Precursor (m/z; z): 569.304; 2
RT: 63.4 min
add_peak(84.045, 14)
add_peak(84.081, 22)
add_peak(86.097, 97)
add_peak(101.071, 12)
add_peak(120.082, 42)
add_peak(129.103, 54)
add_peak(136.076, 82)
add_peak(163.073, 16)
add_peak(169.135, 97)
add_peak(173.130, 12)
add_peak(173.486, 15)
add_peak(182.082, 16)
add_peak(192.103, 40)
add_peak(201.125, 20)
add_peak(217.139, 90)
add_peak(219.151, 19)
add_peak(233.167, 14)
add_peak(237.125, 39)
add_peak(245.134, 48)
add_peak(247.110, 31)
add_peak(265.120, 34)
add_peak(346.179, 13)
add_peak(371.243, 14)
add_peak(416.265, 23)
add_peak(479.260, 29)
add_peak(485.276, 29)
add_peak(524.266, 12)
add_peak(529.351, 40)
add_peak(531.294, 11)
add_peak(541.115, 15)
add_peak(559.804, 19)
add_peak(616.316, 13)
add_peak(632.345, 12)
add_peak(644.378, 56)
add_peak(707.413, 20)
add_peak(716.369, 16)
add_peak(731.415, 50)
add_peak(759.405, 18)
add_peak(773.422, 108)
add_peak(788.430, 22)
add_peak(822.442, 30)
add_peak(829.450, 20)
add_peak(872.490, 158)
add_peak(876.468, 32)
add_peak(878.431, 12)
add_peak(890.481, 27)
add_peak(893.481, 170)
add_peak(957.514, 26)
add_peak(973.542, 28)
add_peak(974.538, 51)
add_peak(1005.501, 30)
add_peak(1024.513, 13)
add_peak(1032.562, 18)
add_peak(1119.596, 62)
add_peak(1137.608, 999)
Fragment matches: 163.07 is y_2 +GS, 707.41 is y_7, 822.44 is y_8 +D, 893.48 is y_9 +A, 1024.51 is y_10 +M, 245.13 is b_2 +LM, 616.32 is b_6, 876.47 is b_8 +IF, 1032.56 is b_10 +VG, 217.14 is a_2, 1137.61 is precursor, 84.08 is K-NH3 immonium, 86.10 is L/I immonium, 120.08 is F immonium
Candidate: LMADGKIFVGS
Confidence: 0.99
Alternative assignments: none close
Chemical formula: C51H84N12O15S
Monoisotopic mass: 1136.5900 Da
Matched intensity: 54%
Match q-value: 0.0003
Protein match: E3 ubiquitin-protein ligase ZFP91 (ZFP91, Q96JP5)
Protein positions: 528-538
Protein's organism: Homo sapiens
Precursor neutral mass: 1136.593 Da
Order not shown by the fragments: G5-K6, I7-F8
Likely also present: YTVEDIQRL (2+), giving 265.12 is b_2, 416.27 is y_3, 529.35 is y_4, 644.38 is y_5, 773.42 is y_6, 872.49 is y_7, 973.54 is y_8, 1005.50 is b_8

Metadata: The biological material was derived from Homo sapiens. Recorded for this sample: run type: fraction series; strain: SK-N-MC expressing HLA-A*02:01; material: cells; health: Ewing sarcoma; treatment: untreated; extract: HLA class I peptides (bb7.2 immunoprecipitation); fraction: 10. The samples were not digested with a protease. Tandem mass spectra were obtained on Orbitrap Fusion.